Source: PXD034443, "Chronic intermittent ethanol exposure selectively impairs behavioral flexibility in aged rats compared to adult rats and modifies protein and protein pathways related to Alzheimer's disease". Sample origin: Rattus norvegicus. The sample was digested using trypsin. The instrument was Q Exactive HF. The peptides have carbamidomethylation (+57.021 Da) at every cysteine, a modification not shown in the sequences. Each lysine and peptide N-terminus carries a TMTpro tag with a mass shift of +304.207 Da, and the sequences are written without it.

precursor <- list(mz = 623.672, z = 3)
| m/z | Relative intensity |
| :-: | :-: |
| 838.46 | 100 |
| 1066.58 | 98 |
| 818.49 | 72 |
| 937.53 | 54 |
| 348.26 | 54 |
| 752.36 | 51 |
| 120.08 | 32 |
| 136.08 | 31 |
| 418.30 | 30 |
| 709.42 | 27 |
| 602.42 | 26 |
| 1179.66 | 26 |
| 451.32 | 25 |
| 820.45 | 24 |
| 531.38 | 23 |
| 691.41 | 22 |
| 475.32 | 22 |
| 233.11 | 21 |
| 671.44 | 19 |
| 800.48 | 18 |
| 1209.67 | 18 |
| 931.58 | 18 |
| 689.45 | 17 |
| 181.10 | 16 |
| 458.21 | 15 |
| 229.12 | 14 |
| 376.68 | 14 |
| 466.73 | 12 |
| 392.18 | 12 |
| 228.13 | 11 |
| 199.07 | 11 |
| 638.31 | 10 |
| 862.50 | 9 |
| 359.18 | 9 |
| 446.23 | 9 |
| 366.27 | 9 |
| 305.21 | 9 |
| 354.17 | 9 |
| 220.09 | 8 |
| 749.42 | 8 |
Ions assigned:
233.11: y2
418.30: b1
475.32: b2
709.42: b4
838.46: b5
937.53: b6
1066.58: b7
1179.66: b8
691.41: b4-H2O
820.45: b5-H2O
228.13: internal VQ
229.12: internal EV
359.18: internal VQM
120.08: imm F
305.21: intact tag
Matches: {"LGFSEVELVQMVVD": 0.99}
Mods: only the fixed ones | Share of listed intensity explained: 49% | Cleavages seen: 8 of 13 | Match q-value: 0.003 | From protein: Creatine kinase B-type (Ckb, P07335) | Position in protein: 342-355 | Protein's organism: Rattus norvegicus | Order not shown by the fragments: F3-S4, V9-V12, V13-D14